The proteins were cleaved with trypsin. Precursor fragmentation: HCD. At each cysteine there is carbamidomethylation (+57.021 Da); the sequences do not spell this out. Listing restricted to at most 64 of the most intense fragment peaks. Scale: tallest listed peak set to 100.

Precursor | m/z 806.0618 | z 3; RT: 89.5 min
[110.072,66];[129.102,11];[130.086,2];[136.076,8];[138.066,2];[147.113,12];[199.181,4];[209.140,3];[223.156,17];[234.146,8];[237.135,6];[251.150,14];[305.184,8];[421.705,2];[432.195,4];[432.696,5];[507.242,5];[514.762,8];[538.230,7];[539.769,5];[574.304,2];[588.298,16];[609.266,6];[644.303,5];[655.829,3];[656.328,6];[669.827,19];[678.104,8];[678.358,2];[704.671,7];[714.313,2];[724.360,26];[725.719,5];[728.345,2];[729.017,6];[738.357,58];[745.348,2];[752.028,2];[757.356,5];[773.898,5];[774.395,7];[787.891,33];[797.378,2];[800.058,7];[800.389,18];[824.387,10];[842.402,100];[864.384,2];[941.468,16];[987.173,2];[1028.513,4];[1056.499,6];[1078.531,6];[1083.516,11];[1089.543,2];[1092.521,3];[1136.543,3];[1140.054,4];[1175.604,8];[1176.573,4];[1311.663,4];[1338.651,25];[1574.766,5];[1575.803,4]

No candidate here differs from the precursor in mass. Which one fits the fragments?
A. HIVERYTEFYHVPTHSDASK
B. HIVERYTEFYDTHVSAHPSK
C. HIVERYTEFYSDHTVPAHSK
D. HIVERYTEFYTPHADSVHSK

A
In terms of matched b and y ions, the counts are 23 for A, 13 for B, 13 for C and 13 for D.

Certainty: high
Ions assigned:
147.113: y1 +K
234.146: y2 +S
305.184: y3 +A
507.242: y5 +SD
644.303: y6 +H
745.348: y7 +T
842.402: y8 +P
421.705: y8^2+
941.468: y9 +V
1078.531: y10 +H
539.769: y10^2+
1083.516: y18^2+
1140.054: y19^2+ +I
251.150: b2 +HI
1028.513: b8
514.762: b8^2+
588.298: b9^2+ +F
1338.651: b10 +Y
669.827: b10^2+
738.357: b11^2+ +H
1574.766: b12 +V
787.891: b12^2+
1056.499: b17^2+
129.102: y1-H2O
130.086: y1-NH3
824.387: y8-H2O
223.156: a2
800.058: parent-H2O^3+
800.389: parent-NH3^3+
209.140: internal HV-CO
237.135: internal HV
538.230: internal PTHSD
609.266: internal PTHSDA
110.072: Imm-H
136.076: Imm-Y